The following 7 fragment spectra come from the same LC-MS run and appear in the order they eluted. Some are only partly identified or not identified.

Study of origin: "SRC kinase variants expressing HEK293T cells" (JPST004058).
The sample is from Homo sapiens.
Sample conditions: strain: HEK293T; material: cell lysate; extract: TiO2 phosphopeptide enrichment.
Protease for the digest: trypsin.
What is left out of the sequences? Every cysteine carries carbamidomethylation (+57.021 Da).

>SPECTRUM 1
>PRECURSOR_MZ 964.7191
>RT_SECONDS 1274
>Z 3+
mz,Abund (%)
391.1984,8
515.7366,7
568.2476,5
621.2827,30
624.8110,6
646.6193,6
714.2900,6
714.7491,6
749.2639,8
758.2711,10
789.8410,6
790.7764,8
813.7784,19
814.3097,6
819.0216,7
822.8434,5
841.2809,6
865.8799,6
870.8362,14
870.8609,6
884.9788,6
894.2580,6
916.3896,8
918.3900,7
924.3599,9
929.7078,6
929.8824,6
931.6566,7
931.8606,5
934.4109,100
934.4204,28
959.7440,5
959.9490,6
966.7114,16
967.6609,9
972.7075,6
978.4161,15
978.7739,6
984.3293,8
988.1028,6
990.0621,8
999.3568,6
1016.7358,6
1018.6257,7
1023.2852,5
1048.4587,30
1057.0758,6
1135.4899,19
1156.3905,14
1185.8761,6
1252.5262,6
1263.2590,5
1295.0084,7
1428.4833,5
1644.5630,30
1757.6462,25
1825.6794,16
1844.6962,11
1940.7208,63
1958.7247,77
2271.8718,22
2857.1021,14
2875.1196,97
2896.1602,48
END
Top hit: RGPNY(ph)TSGY(ph)GTNSELSNPSETESER
Assignment confidence: very likely, 90%
Mass error: +2.4 ppm
Peak labels: {"391.1984": "y(3)", "568.2476": "y(10)++", "621.2827": "y(5)", "714.7491": "b(12)++", "749.2639": "b(13)-H2O++", "758.2711": "b(13)++", "789.8410": "y(14)++", "813.7784": "b(14)-H2O++", "916.3896": "y(8)-H2O", "934.4109": "y(8)", "1048.4587": "y(9)", "1135.4899": "y(10)", "1156.3905": "b(9)", "1295.0084": "b(23)++", "1428.4833": "b(12)", "1644.5630": "b(14)", "1757.6462": "b(15)", "1844.6962": "b(16)", "1940.7208": "b(17)-H2O", "1958.7247": "b(17)", "2271.8718": "b(20)"}

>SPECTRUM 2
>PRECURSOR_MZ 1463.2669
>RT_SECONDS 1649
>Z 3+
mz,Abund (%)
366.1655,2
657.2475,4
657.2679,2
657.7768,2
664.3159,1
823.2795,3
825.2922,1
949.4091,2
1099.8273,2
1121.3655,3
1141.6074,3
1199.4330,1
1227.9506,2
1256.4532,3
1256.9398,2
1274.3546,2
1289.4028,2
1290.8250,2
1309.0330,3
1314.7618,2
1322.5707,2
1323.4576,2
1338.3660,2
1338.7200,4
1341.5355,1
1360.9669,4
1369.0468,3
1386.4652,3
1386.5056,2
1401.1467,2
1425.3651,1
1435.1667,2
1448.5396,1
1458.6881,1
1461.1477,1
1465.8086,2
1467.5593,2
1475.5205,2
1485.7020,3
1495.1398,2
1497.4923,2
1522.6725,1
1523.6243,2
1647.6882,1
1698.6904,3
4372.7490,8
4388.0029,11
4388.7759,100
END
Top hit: no reliable match

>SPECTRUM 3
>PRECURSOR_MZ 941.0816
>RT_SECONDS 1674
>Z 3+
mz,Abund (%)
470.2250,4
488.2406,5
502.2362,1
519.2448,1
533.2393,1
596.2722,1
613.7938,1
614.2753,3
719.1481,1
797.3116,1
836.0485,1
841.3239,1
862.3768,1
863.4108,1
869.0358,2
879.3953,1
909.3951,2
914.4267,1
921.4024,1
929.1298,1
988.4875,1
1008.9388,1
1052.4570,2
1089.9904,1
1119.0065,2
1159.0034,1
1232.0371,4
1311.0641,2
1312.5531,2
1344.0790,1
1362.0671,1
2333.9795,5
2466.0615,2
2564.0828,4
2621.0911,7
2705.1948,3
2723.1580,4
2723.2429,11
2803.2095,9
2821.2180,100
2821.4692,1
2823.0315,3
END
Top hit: VTGTEGSSSTLVDYTSTSST(ph)GGS(ph)PVRK
Assignment confidence: long shot, 25%
Other candidates: VTGTEGSSSTLVDYTSTSS(ph)TGGS(ph)PVRK, long shot, 20%; VTGTEGSSSTLVDYTSTS(ph)STGGS(ph)PVRK, long shot, 15%; VTGTEGSSSTLVDY(ph)TSTSSTGGS(ph)PVRK, long shot, 5%
Peak labels, taking the likeliest candidate: {"470.2250": "b(5)-H2O", "488.2406": "b(5)", "519.2448": "y(10)-H3PO4++", "614.2753": "b(7)-H2O", "863.4108": "y(8)-H3PO4", "1089.9904": "y(21)-H3PO4++", "1159.0034": "y(22)-NH3++", "1232.0371": "y(23)++", "1311.0641": "y(25)++", "2333.9795": "y(22)", "2466.0615": "y(24)-H3PO4", "2564.0828": "y(24)", "2621.0911": "y(25)", "2821.2180": "parent"}

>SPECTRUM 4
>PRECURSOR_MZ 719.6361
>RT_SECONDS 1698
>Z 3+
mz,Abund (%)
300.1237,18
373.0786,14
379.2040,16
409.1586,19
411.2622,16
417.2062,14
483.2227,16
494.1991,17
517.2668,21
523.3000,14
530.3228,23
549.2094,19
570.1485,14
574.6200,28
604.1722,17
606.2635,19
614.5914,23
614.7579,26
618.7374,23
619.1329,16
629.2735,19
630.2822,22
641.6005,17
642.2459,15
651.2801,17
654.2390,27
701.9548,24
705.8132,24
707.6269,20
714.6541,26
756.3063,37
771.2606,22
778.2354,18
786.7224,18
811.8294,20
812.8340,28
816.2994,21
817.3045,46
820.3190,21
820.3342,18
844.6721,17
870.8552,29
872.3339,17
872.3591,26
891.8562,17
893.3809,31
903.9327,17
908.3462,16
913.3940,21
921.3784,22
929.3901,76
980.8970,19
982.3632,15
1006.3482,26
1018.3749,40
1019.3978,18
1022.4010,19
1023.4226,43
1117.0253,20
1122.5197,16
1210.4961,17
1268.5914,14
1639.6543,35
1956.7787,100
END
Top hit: LSDTTEY(ph)QPILSSY(ph)SHR
Assignment confidence: near certain, 99%
Mass error: +0.0 ppm
Peak labels: {"411.2622": "internal-PILS", "614.5914": "y(14)+++", "629.2735": "b(6)-H2O", "642.2459": "y(4)", "811.8294": "y(12)-NH3++", "816.2994": "y(6)", "820.3342": "y(12)++", "870.8552": "y(13)++", "921.3784": "y(14)++", "929.3901": "y(7)", "1018.3749": "b(8)", "1022.4010": "y(16)++", "1210.4961": "b(10)-H2O", "1639.6543": "y(12)", "1956.7787": "y(15)"}

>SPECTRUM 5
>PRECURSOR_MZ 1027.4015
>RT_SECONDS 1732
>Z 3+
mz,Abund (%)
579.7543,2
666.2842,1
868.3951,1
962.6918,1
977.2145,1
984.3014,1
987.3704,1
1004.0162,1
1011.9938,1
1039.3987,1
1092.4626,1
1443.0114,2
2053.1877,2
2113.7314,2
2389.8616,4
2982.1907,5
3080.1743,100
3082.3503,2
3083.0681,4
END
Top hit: VVDYSQFQESDDADEDY(ph)GRDS(ph)GPPTK
Assignment confidence: long shot, 20%
Other candidates: VVDYSQFQESDDADEDY(ph)GRDSGPPT(ph)K, long shot, 10%; VVDYSQFQES(ph)DDADEDYGRDS(ph)GPPTK, long shot, 5%; VVDY(ph)SQFQESDDADEDYGRDS(ph)GPPTK, long shot, 5%
Peak labels, taking the likeliest candidate: {"666.2842": "y(6)", "2113.7314": "y(18)", "3080.1743": "parent"}

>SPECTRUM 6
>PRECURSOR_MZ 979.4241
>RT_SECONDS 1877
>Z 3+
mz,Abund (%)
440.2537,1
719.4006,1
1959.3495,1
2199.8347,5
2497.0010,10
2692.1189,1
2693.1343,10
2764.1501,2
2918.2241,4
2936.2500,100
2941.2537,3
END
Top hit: ATAPVPTVGEGY(ph)GY(ph)GHESELSQASAAAR
Assignment confidence: long shot, 35%
Peak labels: {"440.2537": "b(5)", "719.4006": "b(8)-H2O", "2199.8347": "y(20)", "2497.0010": "y(23)", "2693.1343": "y(25)", "2764.1501": "y(26)", "2936.2500": "parent"}

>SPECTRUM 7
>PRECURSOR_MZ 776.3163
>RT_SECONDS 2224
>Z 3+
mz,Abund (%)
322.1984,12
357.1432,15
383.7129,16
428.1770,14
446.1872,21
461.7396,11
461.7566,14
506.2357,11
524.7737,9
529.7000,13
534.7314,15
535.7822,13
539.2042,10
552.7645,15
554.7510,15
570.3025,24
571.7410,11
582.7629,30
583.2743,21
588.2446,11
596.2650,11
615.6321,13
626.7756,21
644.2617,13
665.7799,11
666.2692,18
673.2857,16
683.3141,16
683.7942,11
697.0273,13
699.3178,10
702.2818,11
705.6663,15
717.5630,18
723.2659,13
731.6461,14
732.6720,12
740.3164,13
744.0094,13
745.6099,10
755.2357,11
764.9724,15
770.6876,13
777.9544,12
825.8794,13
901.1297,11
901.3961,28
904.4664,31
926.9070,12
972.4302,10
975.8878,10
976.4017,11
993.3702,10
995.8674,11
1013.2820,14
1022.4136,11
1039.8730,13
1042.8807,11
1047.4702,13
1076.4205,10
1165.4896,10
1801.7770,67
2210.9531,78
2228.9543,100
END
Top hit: GTEAS(ph)PPQNNSGSSS(ph)PVFTFR
Assignment confidence: toss-up, 50%
Other candidates: GTEAS(ph)PPQNNSGSS(ph)SPVFTFR, long shot, 10%; GT(ph)EASPPQNNSGSSS(ph)PVFTFR, long shot, 5%; GTEASPPQNNS(ph)GSSS(ph)PVFTFR, long shot, 5%
Peak labels, taking the likeliest candidate: {"383.7129": "y(6)++", "428.1770": "b(5)-H3PO4", "461.7396": "y(8)-H3PO4++", "570.3025": "y(4)", "582.7629": "y(10)++", "740.3164": "y(13)++", "901.3961": "y(16)++", "975.8878": "y(17)-H2O++", "976.4017": "y(17)-NH3++", "1076.4205": "b(10)", "1801.7770": "y(16)"}